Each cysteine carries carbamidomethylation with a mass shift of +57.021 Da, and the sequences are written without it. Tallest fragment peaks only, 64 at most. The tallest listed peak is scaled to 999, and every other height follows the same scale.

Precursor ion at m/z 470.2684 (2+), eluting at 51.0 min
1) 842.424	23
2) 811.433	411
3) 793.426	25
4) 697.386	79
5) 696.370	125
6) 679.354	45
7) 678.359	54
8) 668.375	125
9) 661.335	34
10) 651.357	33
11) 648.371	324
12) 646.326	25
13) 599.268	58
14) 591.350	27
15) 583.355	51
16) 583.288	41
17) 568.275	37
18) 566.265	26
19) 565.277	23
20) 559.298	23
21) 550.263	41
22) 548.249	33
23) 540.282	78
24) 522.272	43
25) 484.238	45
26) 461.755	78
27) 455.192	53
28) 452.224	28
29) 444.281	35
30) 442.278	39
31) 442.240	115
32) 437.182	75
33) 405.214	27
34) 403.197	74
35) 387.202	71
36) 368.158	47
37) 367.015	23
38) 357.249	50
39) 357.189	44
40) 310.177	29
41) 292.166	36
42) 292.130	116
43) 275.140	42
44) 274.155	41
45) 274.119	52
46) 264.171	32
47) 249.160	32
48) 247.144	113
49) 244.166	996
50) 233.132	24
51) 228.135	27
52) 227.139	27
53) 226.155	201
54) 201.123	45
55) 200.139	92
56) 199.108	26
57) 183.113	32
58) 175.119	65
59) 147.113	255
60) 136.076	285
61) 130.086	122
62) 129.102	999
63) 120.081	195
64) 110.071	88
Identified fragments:
* 147.113 = y1
* 244.166 = y2
* 357.249 = y3
* 444.281 = y4
* 591.350 = y5
* 648.371 = y6
* 811.433 = y7
* 292.166 = b2
* 583.288 = b5
* 696.370 = b6
* 793.426 = b7
* 129.102 = y1-H2O
* 130.086 = y1-NH3
* 226.155 = y2-H2O
* 227.139 = y2-NH3
* 274.155 = b2-H2O
* 275.140 = b2-NH3
* 565.277 = b5-H2O
* 566.265 = b5-NH3
* 678.359 = b6-H2O
* 264.171 = a2
* 668.375 = a6
* 461.755 = precursor-NH3 2+
* 183.113 = internal-SL-H2O
* 201.123 = internal-SL
* 274.119 = internal-GFS-H2O
* 292.130 = internal-GFS
* 368.158 = internal-YGF
* 405.214 = internal-GFSL
* 455.192 = internal-YGFS
* 120.081 = F immonium
* 136.076 = Y immonium
Top candidate: KYGFSLPK (secure, 99%)
Modifications: none | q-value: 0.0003 | Stretches of unproven order: none

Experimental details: Cleavage enzyme: trypsin. For these measurements the instrument was Orbitrap Exploris 480 and fragmentation was done by HCD.